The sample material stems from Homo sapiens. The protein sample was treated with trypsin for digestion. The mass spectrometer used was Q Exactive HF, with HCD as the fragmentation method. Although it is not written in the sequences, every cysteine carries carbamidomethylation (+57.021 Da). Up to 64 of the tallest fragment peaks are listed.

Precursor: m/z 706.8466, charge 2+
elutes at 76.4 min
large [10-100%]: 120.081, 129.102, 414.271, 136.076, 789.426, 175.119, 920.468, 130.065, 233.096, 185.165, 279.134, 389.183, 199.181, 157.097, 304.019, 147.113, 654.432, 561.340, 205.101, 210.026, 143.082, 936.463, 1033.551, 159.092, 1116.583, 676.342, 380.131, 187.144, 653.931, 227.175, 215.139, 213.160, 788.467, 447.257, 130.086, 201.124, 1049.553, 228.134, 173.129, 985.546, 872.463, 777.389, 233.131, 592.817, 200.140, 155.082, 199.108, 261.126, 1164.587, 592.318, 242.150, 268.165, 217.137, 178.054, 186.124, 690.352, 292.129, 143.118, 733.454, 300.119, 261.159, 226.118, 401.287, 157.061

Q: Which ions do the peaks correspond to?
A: y1 175.119, y3 401.287, y5 676.342, y6 789.426, y7 920.468, y8 1033.551, b2 233.096, b3 380.131, y9-CH4SO 1116.583, a2 205.101

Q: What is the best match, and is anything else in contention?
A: TMM(+15.99)LMLCDLLR (confidence 95%)

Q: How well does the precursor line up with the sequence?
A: The expected m/z is 706.8421, making the error +6.4 ppm.

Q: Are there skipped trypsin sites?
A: There are none.

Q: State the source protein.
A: NACHT, LRR and PYD domains-containing protein 7 (NLRP7, Q8WX94), residues 747 to 757.